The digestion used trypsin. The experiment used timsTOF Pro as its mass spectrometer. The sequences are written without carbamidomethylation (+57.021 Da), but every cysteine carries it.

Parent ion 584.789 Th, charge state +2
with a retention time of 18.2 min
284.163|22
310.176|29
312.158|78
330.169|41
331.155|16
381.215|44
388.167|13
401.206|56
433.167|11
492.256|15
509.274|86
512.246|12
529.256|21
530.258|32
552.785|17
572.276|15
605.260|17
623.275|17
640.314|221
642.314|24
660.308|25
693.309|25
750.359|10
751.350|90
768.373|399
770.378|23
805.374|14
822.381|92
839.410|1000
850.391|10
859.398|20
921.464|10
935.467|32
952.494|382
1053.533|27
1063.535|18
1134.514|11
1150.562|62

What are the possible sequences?
- DTIAQMQAYK 99%

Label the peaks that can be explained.
310.176 (y2), 312.158 (b3-H2O), 330.169 (b3), 381.215 (y3), 388.167 (int(QMQ)), 401.206 (b4), 509.274 (y4), 529.256 (b5), 640.314 (y5), 660.308 (b6), 751.350 (y6-NH3), 768.373 (y6), 822.381 (y7-NH3), 839.410 (y7), 859.398 (b8), 935.467 (y8-NH3), 952.494 (y8), 1053.533 (y9)

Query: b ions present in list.
b3, b4, b5, b6 and b8.